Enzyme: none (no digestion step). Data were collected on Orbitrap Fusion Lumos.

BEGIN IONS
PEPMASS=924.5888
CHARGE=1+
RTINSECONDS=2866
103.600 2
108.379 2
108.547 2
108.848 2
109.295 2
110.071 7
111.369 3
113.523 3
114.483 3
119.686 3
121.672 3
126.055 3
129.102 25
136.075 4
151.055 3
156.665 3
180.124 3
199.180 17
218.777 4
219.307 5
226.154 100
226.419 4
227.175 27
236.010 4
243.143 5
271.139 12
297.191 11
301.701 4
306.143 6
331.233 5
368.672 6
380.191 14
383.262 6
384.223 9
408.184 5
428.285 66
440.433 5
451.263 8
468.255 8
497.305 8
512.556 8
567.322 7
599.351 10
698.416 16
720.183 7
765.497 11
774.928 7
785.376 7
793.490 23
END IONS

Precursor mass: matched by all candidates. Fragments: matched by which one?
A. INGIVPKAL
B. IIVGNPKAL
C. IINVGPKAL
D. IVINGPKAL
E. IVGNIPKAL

Answer: B
b and y ion matches: 4 for A, 8 for B, 6 for C, 5 for D and 5 for E.

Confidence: very strong, 99%
Assigned peaks:
| m/z | ion |
|---|---|
| 428.285 | y4 |
| 227.175 | b2 |
| 793.490 | b8 |
| 199.180 | a2 |
| 698.416 | y7 |
| 271.139 | internal-VGN |
| 297.191 | internal-PKA |
| 765.497 | a8 |
| 599.351 | y6 |
| 384.223 | internal-IVGN |
| 497.305 | b5 |
| 383.262 | b4 |
| 331.233 | y3 |